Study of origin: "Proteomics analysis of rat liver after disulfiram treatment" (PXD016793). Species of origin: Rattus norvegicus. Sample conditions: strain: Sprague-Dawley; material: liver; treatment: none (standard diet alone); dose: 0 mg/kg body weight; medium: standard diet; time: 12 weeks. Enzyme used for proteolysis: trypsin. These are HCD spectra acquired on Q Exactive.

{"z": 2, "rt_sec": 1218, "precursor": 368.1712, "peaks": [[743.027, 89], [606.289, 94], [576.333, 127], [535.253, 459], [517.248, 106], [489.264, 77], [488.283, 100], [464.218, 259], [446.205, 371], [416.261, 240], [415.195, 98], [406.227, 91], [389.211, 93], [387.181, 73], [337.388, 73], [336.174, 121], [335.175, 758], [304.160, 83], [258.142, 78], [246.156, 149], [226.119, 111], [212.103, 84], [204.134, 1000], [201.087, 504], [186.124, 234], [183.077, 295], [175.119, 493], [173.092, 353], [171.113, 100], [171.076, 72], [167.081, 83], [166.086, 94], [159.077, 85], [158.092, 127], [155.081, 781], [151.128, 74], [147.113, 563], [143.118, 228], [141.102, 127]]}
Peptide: EAAEMGK [secure, 99%]
Mods: none
Mass error: +1.3 ppm
Share of listed intensity explained: 56%
Cleavages seen: 6 of 6
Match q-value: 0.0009
Observed mass: 734.328 Da
Order not shown by the fragments: none
Peak labels:
y1	147.113
y2	204.134
y3	335.175
y4	464.218
y5	535.253
y6	606.289
b2	201.087
y2-H2O	186.124
y4-H2O	446.205
y5-H2O	517.248
b2-H2O	183.077
a2	173.092